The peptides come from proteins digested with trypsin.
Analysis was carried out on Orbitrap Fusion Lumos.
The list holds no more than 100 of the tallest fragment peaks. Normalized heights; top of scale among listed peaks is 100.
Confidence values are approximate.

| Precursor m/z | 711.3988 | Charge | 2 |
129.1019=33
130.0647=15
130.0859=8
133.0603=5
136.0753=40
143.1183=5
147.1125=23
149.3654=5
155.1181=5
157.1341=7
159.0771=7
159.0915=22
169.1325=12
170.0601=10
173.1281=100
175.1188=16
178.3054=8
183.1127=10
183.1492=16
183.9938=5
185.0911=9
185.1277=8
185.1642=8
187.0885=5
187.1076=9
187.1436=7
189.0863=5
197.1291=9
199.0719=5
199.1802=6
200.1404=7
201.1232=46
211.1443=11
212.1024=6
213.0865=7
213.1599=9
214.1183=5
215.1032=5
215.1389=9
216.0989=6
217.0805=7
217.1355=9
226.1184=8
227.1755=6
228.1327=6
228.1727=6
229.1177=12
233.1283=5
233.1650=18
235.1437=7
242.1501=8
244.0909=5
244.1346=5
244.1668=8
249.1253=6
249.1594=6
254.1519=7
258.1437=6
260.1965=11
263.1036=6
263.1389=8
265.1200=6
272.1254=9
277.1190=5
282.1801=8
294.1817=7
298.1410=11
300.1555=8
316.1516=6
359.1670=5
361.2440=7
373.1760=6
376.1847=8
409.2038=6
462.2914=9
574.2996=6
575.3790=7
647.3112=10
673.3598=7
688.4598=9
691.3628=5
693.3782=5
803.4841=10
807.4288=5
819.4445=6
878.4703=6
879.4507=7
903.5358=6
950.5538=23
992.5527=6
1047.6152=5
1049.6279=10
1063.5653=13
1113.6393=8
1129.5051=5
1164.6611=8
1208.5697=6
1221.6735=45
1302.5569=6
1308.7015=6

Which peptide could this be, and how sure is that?
TVGDVFDLLTTLK
Estimated probability: 99%

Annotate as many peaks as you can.
y1-H2O: 129.1019
y1-NH3: 130.0859
y1: 147.1125
a2: 173.1281
b2-H2O: 183.1127
b2: 201.1232
b3: 258.1437
y2: 260.1965
internal-VGD: 272.1254
y3: 361.2440
b4: 373.1760
internal-FDL: 376.1847
y4: 462.2914
y5: 575.3790
y6: 688.4598
y7: 803.4841
y8: 950.5538
y9: 1049.6279
y10: 1164.6611
y11: 1221.6735

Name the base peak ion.
Ion a2 is the peak at m/z 173.1281: the first 2 residues (TV), charge 1+, minus CO.

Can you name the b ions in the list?
b2, b3 and b4.